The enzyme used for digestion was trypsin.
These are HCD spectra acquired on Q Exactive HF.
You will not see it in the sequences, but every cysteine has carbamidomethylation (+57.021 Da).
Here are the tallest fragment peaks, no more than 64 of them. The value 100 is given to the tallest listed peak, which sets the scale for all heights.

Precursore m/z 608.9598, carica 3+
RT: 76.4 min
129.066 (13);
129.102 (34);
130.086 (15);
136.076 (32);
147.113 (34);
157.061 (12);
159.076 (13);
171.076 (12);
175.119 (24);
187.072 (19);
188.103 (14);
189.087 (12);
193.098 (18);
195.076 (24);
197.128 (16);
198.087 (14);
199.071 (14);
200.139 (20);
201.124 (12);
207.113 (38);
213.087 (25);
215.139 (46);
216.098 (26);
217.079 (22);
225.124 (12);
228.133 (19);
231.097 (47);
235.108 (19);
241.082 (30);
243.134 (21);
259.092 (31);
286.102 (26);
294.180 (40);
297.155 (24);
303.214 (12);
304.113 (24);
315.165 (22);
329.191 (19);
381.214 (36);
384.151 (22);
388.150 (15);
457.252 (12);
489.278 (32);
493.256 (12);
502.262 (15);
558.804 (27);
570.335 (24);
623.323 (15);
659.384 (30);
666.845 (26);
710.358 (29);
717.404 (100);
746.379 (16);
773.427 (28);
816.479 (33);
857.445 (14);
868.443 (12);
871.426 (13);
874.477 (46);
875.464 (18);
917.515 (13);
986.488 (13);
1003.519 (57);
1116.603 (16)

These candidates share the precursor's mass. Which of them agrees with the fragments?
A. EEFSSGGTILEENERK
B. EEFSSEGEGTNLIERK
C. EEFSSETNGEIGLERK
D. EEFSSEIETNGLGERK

Pick D, EEFSSEIETNGLGERK. b and y ion matches: 6 for A, 8 for B, 8 for C and 14 for D.

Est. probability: 0.99
Ions assigned: 147.113 -> y1 | 303.214 -> y2 | 489.278 -> y4 | 659.384 -> y6 | 773.427 -> y7 | 874.477 -> y8 | 1003.519 -> y9 | 502.262 -> y9(2+) | 1116.603 -> y10 | 558.804 -> y10(2+) | 623.323 -> y11(2+) | 666.845 -> y12(2+) | 710.358 -> y13(2+) | 259.092 -> b2 | 129.102 -> y1-18 | 130.086 -> y1-17 | 857.445 -> y8-17 | 986.488 -> y9-17 | 493.256 -> y9-18(2+) | 241.082 -> b2-18 | 388.150 -> b3-18 | 231.097 -> a2 | 228.133 -> internal GLG | 286.102 -> internal SSE-18 | 304.113 -> internal SSE
Probable second peptide in the scan: GENTVFLQGPR (2+, m/z 609.32): 175.119 -> y1 | 187.072 -> b2 | 329.191 -> y3 | 457.252 -> y4 | 570.335 -> y5 | 717.404 -> y6 | 816.479 -> y7 | 917.515 -> y8